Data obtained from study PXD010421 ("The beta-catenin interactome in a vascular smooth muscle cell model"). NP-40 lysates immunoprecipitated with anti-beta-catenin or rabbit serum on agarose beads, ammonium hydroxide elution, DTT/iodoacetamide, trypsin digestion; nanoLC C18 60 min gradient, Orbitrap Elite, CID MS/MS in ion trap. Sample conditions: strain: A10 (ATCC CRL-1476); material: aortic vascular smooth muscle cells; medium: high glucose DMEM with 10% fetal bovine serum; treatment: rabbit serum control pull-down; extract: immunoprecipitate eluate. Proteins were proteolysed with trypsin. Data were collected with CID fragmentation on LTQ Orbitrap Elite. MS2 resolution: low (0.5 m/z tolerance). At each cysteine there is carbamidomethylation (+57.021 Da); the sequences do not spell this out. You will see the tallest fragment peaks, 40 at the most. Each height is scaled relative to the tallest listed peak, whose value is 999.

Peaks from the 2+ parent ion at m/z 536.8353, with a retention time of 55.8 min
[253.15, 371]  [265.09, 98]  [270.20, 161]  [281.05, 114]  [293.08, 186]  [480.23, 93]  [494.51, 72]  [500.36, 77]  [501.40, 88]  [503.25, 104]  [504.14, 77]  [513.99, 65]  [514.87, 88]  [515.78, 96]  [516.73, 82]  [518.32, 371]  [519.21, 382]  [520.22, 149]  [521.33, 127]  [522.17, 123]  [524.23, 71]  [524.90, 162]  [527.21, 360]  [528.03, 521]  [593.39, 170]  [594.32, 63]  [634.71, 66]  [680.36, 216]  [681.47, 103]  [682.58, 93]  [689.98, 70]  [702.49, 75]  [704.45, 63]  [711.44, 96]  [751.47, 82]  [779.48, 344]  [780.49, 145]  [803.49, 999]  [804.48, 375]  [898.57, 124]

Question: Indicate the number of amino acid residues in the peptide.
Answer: It has 9 residues.

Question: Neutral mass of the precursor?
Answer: That works out to 1071.656 Da: (m/z − 1.00728) × 2.

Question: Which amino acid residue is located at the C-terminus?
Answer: Arginine, symbol R.

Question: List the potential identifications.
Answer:
1. IRPILSAFR [almost certain]

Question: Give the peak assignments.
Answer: y7 = 803.49 | prec-H2O++ = 528.03 | y7 iso1 = 804.48 | b2-NH3 = 253.15 | b6 = 680.36 | y5 or b5 = 593.39 | b2 = 270.20 | b8 = 898.57 | b6 iso1 = 681.47 | y4 = 480.23 | b7 = 751.47

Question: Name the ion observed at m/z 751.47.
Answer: The peak at m/z 751.47 is b7: the first 7 residues (IRPILSA), charge 1+.

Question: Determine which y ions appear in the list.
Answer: y4 and y7.